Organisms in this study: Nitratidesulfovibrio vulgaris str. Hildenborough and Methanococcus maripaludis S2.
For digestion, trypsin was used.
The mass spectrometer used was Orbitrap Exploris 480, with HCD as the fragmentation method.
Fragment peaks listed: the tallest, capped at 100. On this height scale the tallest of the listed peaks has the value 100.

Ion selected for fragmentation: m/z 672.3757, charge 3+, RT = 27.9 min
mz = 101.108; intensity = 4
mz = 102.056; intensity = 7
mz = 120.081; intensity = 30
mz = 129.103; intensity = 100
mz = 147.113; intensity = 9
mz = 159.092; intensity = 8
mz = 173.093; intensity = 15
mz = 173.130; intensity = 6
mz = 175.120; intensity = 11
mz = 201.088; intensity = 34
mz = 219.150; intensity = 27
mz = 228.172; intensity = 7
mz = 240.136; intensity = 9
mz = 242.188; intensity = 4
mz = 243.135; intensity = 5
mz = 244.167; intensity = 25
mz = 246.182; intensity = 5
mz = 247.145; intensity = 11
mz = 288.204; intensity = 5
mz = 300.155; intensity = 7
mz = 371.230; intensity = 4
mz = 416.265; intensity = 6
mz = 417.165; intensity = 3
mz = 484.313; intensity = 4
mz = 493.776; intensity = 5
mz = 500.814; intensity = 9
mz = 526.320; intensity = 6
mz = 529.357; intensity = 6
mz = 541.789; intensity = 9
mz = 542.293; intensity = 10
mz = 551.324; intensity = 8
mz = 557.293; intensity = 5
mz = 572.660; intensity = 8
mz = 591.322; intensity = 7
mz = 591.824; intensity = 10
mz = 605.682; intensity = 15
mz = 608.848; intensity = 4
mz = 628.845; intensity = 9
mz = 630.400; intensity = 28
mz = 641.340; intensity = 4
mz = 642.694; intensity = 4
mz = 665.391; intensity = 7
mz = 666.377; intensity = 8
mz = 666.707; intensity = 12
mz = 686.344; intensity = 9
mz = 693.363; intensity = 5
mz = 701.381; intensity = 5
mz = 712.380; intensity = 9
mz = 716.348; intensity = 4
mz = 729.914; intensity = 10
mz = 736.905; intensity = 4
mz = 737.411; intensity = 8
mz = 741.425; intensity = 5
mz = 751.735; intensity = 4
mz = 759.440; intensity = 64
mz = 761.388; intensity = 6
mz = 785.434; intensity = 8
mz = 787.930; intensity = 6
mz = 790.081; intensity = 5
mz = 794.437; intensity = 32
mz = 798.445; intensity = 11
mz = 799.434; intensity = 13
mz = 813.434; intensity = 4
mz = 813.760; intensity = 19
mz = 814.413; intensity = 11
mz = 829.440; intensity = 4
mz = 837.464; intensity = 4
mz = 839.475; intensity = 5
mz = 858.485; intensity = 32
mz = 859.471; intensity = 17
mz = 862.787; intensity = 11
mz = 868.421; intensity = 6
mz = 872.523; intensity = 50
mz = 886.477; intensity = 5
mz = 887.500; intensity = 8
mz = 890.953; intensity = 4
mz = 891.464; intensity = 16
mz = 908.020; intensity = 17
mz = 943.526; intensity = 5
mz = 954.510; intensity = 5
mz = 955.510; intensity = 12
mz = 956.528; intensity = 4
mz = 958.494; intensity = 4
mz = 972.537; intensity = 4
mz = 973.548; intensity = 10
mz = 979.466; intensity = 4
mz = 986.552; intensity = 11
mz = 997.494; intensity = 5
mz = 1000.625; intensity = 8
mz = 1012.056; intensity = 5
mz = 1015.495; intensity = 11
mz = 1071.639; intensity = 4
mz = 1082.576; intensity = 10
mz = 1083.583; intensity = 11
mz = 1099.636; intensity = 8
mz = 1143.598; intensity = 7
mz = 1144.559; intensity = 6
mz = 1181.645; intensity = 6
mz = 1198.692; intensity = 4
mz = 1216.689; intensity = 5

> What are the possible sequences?
* AEVKEELSEKIETLQLR 99%

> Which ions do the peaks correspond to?
101.108: K immonium, 102.056: E immonium, 173.093: a2, 175.120: y1, 201.088: b2, 228.172: internal-VK, 242.188: internal-KI, 243.135: internal-EL, 288.204: y2, 300.155: b3, 371.230: internal-EKI, 416.265: y3, 500.814: y8++, 557.293: b5, 572.660: y14+++, 605.682: y15+++, 608.848: y10++, 628.845: b11++, 630.400: y5, 665.391: y11++, 666.377: precursor-H2O+++, 666.707: precursor-NH3+++, 686.344: b6, 693.363: b12++, 729.914: y12++, 741.425: y6-H2O, 759.440: y6, 785.434: y13-H2O++, 794.437: y13++, 799.434: b7, 858.485: y14++, 872.523: y7, 908.020: y15++, 972.537: y16++, 997.494: b9-H2O, 1000.625: y8, 1015.495: b9, 1143.598: b10, 1198.692: y10-H2O, 1216.689: y10
Another precursor seems to contribute: VFADTELKGDAGWIVGANKADTHLR, 4+, precursor 671.85. Ions: 247.145: b2, 641.340: y5, 712.380: y6, 954.510: y8, 1082.576: y10, 1181.645: y11